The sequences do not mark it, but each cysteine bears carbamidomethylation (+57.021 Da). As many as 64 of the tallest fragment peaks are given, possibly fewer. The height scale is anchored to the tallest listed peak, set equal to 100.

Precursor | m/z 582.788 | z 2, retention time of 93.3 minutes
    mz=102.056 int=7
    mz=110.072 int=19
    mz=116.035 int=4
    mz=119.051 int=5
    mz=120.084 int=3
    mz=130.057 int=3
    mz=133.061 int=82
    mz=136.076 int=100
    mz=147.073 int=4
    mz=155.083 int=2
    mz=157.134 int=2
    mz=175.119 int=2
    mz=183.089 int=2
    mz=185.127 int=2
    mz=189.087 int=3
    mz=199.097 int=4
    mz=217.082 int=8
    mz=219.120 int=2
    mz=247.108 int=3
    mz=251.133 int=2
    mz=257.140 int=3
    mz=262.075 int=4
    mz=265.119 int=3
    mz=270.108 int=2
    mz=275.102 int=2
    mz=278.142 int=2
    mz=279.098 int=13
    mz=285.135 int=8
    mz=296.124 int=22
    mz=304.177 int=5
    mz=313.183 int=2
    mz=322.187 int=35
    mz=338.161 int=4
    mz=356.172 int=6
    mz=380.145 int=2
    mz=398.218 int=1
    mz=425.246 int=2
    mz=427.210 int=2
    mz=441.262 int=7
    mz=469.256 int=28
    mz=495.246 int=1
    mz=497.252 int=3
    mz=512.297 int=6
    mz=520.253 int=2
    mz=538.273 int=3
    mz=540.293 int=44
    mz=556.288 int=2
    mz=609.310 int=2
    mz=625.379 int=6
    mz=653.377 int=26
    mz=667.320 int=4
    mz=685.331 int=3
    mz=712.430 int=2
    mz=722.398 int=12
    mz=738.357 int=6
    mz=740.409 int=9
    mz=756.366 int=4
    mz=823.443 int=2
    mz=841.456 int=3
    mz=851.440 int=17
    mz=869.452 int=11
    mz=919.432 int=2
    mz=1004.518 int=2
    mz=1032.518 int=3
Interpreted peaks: immonium E = 102.056, immonium H = 110.072, y1-NH3 = 116.035, y1 = 133.061, immonium Y = 136.076, a2 = 157.134, b2 = 185.127, internal SE-CO = 189.087, internal SE = 217.082, internal HF-CO = 257.140, y2-NH3 = 279.098, internal HF = 285.135, y2 = 296.124, b3-H2O = 304.177, b3 = 322.187, internal HFA = 356.172, internal SEY = 380.145, internal LHF = 398.218, a4 = 441.262, b4 = 469.256, a5 = 512.297, b5 = 540.293, a6 = 625.379, b6 = 653.377, b7-H2O = 722.398, b7 = 740.409, a8 = 841.456, b8-H2O = 851.440, b8 = 869.452, a9 = 1004.518, b9 = 1032.518
Best match: ALHFAISEYN
Probability: 99%
Other possibilities: -
Formula: C54H77N13O16
Intensity explained: 85%
Bond coverage: 8 of 9
Peptide ends: one end was not made by the enzyme
Stretches of unproven order: A1-L2

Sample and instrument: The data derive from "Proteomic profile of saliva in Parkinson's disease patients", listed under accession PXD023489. The sample was taken from Homo sapiens. Recorded for this sample: material: saliva. Protease: trypsin. The mass spectrometer used for acquisition was Q Exactive.